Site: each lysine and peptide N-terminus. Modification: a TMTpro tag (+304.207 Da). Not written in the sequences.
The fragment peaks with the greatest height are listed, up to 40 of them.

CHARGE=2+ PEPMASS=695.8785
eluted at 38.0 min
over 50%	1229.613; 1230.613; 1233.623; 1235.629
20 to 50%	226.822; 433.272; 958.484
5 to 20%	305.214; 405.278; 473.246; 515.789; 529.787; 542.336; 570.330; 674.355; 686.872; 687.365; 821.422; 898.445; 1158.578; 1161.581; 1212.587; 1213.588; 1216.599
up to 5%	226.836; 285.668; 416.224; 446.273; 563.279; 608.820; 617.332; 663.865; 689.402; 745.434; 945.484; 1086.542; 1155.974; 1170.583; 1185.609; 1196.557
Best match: QHFGGNLTGR
Posterior probability: 99%
Not ruled out: none in contention
Precursor mass error: -1.0 ppm; Backbone bonds with an ion: 8 of 9; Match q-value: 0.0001; Source protein: Urocanate hydratase (hutU, Q6MJM2); Taxon: Bdellovibrio bacteriovorus; Precursor neutral mass: 1389.742 Da; Residues the ladder does not order: T8-G9
What each peak is: 305.214 is intact tag, 405.278 is a1, 416.224 is b5^2, 433.272 is b1, 446.273 is y4, 473.246 is b6^2, 529.787 is b7^2, 542.336 is a2, 570.330 is b2, 608.820 is b9^2, 617.332 is y6, 674.355 is y7, 686.872 is parent-H2O^2, 687.365 is parent-NH3^2, 689.402 is a3, 821.422 is y8, 945.484 is b6, 958.484 is y9

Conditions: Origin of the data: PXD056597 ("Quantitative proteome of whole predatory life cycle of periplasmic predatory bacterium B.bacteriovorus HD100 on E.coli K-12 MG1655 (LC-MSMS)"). The origin of the sample is Bdellovibrio bacteriovorus HD100. Sample details: strain: HD100 and K-12 MG1655; material: cell pellet; genotype: wild type; medium: Ca/HEPES buffer. Digest: trypsin. MS instrument: Orbitrap Fusion Lumos.